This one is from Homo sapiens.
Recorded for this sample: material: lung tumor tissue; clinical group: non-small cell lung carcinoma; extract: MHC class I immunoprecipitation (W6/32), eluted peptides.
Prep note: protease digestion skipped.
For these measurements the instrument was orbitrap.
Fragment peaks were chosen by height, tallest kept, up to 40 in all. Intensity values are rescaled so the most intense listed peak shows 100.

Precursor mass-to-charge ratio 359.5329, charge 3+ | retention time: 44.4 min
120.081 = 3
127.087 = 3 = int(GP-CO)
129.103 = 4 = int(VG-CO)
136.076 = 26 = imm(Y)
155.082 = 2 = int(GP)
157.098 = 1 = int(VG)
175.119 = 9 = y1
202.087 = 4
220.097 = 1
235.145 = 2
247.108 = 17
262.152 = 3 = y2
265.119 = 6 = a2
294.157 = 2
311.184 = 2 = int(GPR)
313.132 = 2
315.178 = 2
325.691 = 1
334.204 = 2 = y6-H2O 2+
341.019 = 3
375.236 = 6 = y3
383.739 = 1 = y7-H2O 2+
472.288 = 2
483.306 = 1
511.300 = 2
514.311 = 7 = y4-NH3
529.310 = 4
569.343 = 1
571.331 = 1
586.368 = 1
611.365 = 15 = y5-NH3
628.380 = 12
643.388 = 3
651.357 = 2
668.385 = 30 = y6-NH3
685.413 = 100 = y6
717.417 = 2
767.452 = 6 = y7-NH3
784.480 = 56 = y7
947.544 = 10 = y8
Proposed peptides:
1. EYVGPRLSR	99%
PTMs: none | Mass error: -0.5 ppm | Intensity explained: 80% | Bonds covered: 6 of 8 | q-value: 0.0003 | Protein: Bystin (BYSL, Q13895) | Position in protein: 48-56 | Neutral mass: 1075.577 Da